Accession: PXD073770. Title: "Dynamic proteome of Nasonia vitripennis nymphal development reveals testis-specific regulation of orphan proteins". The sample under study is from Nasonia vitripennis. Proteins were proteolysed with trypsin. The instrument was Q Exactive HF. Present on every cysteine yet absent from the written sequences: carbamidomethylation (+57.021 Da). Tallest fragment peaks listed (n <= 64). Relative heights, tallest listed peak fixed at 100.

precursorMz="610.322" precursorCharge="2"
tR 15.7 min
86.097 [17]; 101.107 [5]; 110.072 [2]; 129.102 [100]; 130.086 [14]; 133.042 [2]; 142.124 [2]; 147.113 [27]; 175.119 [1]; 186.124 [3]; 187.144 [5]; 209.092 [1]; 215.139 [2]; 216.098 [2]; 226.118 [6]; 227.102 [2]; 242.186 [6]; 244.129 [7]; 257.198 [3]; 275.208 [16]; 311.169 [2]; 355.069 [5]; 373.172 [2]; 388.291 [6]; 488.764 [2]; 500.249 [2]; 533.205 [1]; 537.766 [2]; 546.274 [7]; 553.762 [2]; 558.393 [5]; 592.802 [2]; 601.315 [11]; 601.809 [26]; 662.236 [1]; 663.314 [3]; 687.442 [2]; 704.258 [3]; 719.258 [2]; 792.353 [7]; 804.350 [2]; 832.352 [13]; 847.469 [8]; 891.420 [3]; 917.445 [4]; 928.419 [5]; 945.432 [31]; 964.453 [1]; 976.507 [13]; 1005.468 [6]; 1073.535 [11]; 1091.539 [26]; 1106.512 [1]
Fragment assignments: Imm-L/I at 86.097, a1 at 101.107, y1-18 at 129.102, y1-17 at 130.086, Imm-C(cam) at 133.042, y1 at 147.113, b2-18 at 226.118, b2-17 at 227.102, internal LK at 242.186, b2 at 244.129, y2-18 at 257.198, y2 at 275.208, b3 at 373.172, y3 at 388.291, y8^2 at 488.764, b4 at 533.205, y9-17^2 at 537.766, y9^2 at 546.274, y5 at 558.393, p-18^2 at 601.315, p-17^2 at 601.809, b5 at 662.236, y6 at 687.442, b6 at 719.258, a7 at 804.350, b7 at 832.352, y7 at 847.469, b8-17 at 928.419, b8 at 945.432, y8 at 976.507, b9 at 1073.535, y9 at 1091.539
Best candidate: KDECEGLLKK
Chance of being right: 99%
Matched intensity: 87%
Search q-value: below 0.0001
Protein match: Tr-type G domain-containing protein (A0A7M7G7I0)
Protein positions: 295-304
Order not fixed by the main ion series: none